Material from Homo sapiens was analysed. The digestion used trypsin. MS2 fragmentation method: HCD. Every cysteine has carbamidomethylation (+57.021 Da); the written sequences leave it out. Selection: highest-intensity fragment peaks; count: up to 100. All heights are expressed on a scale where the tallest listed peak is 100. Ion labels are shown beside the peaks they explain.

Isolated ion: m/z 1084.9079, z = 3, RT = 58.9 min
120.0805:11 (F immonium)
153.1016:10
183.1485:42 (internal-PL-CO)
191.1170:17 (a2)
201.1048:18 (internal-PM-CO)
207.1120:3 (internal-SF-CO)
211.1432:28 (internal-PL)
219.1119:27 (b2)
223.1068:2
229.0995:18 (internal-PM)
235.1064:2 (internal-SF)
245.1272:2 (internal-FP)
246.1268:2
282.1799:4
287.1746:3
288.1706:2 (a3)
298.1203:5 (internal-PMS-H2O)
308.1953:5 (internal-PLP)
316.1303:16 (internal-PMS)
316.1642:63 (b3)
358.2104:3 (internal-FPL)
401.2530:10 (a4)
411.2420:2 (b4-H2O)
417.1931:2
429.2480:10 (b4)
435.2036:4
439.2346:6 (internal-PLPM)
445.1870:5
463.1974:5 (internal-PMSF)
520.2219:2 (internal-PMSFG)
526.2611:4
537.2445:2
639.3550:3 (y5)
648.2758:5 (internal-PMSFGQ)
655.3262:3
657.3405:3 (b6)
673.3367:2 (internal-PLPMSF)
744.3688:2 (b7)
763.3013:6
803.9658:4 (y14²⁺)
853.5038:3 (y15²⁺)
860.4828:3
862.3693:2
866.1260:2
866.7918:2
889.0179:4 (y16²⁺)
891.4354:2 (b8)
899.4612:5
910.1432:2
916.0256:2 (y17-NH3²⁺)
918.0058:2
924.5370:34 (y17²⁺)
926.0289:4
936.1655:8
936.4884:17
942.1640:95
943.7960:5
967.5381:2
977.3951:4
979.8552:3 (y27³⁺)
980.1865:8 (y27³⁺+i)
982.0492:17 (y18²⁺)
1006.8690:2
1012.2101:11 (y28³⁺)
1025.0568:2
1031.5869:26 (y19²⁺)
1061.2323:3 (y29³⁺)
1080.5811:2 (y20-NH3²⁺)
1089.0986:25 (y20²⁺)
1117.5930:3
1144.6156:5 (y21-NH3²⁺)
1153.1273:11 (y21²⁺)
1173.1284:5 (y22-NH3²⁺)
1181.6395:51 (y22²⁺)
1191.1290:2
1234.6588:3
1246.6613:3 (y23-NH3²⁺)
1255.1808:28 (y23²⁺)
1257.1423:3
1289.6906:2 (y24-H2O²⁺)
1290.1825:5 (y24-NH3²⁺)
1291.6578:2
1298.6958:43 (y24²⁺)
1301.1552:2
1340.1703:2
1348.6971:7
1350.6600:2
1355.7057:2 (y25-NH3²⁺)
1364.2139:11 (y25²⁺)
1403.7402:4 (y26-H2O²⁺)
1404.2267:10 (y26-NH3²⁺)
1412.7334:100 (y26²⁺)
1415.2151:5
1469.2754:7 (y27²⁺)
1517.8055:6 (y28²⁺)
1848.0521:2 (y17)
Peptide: AFPLPMSFGQDVDAAVGAALVMLRRHLNQK - 99%
Modified residues: none
Chemical formula: C145H234N42O39S2
Precursor error: -1.3 ppm
Explained intensity: 76%
Protein's organism: Homo sapiens
Observed mass: 3251.702 Da
Order not fixed by the main ion series: G17-R25, H26-K30